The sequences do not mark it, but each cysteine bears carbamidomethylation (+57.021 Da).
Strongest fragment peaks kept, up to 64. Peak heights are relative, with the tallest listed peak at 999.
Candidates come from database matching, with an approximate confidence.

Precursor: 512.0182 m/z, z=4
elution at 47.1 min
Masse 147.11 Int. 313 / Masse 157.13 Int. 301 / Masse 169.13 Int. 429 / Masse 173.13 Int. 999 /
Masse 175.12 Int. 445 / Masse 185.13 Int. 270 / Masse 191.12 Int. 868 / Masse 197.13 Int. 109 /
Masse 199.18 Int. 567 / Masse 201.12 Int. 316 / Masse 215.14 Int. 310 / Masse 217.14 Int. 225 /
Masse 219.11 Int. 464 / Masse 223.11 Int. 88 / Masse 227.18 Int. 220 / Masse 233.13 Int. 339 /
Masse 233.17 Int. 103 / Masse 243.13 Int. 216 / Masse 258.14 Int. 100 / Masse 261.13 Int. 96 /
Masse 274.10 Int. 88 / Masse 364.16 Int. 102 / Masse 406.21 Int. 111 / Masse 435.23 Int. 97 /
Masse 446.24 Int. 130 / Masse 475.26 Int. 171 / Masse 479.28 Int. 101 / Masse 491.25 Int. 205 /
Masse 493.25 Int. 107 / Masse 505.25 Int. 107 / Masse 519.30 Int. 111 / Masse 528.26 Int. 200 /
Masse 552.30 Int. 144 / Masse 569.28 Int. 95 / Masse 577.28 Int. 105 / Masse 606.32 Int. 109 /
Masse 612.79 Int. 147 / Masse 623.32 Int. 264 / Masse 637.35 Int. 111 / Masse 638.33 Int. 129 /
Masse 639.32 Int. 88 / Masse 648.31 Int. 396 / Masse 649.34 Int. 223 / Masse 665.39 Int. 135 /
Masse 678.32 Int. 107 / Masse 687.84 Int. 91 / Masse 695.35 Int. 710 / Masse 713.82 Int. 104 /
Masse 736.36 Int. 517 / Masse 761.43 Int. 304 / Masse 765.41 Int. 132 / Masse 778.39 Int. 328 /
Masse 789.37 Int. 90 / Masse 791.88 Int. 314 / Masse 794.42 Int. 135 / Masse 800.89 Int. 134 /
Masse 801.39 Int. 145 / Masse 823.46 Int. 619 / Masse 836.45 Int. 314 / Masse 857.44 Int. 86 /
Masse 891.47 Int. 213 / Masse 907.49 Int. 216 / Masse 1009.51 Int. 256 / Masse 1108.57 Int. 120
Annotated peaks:
- 175.12: y(1) +R
- 475.26: y(4) +GKD
- 638.33: y(5) +Y
- 695.35: y(6) +G
- 794.42: y(7) +V
- 1009.51: y(9) +NT
- 505.25: y(9)++
- 1108.57: y(10) +V
- 623.32: y(11)++ +H
- 687.84: y(12)++ +E
- 736.36: y(13)++ +P
- 491.25: y(13)+++
- 800.89: y(14)++ +E
- 857.44: y(15)++ +I
- 219.11: b(2) +AF
- 678.32: y(6)-NH3
- 791.88: y(14)-H2O++
- 191.12: a(2)
- 258.14: int(TVG)
- 364.16: int(PEH)
- 801.39: y(14)++ 13C
Hits:
* AFLIEPEHVNTVGYGKDR | 0.99
Modified residues: none | Monoisotopic mass: 2044.0378 Da | Share of listed intensity explained: 36% | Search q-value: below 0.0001

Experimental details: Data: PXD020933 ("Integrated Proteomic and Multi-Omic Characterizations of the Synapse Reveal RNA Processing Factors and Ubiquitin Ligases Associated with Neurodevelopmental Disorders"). Species in the dataset: Homo sapiens and Mus musculus. Conditions of this sample: strain: hiPSC-derived induced neurons; material: induced neurons; time: 3 weeks; extract: postsynaptic density fraction. The proteins were cleaved with trypsin. Recorded with HCD fragmentation (instrument: Q Exactive).